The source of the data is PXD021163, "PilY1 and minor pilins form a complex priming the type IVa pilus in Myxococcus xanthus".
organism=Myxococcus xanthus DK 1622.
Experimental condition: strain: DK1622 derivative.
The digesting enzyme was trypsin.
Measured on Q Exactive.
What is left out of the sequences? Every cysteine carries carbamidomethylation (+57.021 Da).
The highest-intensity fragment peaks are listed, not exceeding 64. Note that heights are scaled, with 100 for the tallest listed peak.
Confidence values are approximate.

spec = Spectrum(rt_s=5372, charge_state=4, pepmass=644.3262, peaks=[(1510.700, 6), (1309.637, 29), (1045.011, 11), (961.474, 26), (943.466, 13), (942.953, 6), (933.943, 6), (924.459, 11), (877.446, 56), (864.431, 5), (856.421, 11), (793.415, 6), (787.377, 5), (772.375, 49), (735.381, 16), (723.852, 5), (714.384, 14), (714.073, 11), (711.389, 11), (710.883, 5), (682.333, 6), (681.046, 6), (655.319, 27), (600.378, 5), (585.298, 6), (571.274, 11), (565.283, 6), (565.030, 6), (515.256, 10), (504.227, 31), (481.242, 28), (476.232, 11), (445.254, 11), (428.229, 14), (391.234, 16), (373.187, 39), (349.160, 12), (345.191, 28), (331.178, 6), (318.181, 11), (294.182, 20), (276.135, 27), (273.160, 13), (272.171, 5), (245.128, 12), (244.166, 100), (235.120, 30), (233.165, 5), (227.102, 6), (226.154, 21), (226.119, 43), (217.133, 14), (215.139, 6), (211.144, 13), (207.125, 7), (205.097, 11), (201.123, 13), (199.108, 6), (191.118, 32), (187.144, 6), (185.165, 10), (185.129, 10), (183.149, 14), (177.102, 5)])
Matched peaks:
| m/z | ion |
|---|---|
| 244.166 | y2 |
| 391.234 | y3 |
| 735.381 | y7 |
| 864.431 | y8 |
| 961.474 | y9 |
| 481.242 | y9(2+) |
| 1309.637 | y12 |
| 655.319 | y12(2+) |
| 723.852 | y13(2+) |
| 772.375 | y14(2+) |
| 515.256 | y14(3+) |
| 877.446 | y16(2+) |
| 585.298 | y16(3+) |
| 942.953 | y17(2+) |
| 1045.011 | y19(2+) |
| 565.030 | y21(4+) |
| 318.181 | b3 |
| 226.154 | y2-H2O |
| 943.466 | y9-H2O |
| 177.102 | internal GF-CO |
| 183.149 | internal PL-CO |
| 199.108 | internal PE-CO |
| 205.097 | internal GF |
| 207.125 | internal PH-CO |
| 211.144 | internal PL |
| 217.133 | internal FP-CO |
| 226.119 | internal PAG |
| 227.102 | internal PE |
| 235.120 | internal PH |
| 245.128 | internal FP |
| 276.135 | internal AGF |
| 349.160 | internal HPN |
| 373.187 | internal FPAG |
| 445.254 | internal PLPH |
| 504.227 | internal PAGFM |
| 565.283 | y21(4+) 13C |
Putative peptide: GLFPAGFMPLPHPNHPEGGMVFPK
Match confidence: high
Not ruled out: none found
Explained intensity: 71%
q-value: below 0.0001
Protein: Cytochrome c (MXAN_5402, Q1D1C4)
Protein positions: 120-143
Precursor neutral mass: 2573.276 Da